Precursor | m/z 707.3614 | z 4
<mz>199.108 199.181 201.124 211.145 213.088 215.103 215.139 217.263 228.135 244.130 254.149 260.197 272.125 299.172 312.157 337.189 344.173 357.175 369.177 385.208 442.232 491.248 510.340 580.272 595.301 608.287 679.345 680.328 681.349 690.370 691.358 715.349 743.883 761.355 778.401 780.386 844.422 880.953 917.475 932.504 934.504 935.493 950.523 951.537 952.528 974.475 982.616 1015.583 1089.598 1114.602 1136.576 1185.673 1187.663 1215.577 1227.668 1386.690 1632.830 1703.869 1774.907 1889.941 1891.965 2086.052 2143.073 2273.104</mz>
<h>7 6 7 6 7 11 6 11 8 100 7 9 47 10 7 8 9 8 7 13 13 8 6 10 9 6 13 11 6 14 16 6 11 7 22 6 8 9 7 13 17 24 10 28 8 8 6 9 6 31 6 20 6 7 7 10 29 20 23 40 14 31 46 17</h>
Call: (cam)-DVLGIEGPVDAAFVC(cam)EDHHVVHIIK, about even; alternatively D(cam)VLGIEGPVDAAFVC(cam)EDHHVVHIIK, less likely
Localization is not certain.
Precursor neutral mass: 2825.416 Da
Identified fragments under the best match: 215.103 [internal VD], 244.130 [a2], 254.149 [internal GPV], 260.197 [y2], 272.125 [b2], 312.157 [internal PVD], 357.175 [internal GIEG], 369.177 [internal GPVD], 385.208 [b3], 442.232 [b4], 510.340 [y4], 1386.690 [y11], 1632.830 [y13], 1703.869 [y14], 1774.907 [y15], 1889.941 [y16], 2086.052 [y18], 2143.073 [y19]

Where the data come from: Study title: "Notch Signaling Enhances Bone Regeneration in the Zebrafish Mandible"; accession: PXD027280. Organism(s): Danio rerio. The study asks how Notch signaling affects bone regeneration after mandibular injury in zebrafish, using pharmacological Notch inhibition and conditional transgenic Notch stimulation. Proteomics of the regenerating mandible tissue was used to examine how Notch shapes the metabolic landscape of the callus. Conditions of this sample: material: regenerating mandible tissue. Digestion of the proteins employed trypsin. Acquisition instrument: Q Exactive HF. Charge deconvolution was applied to those fragments whose charge was readable.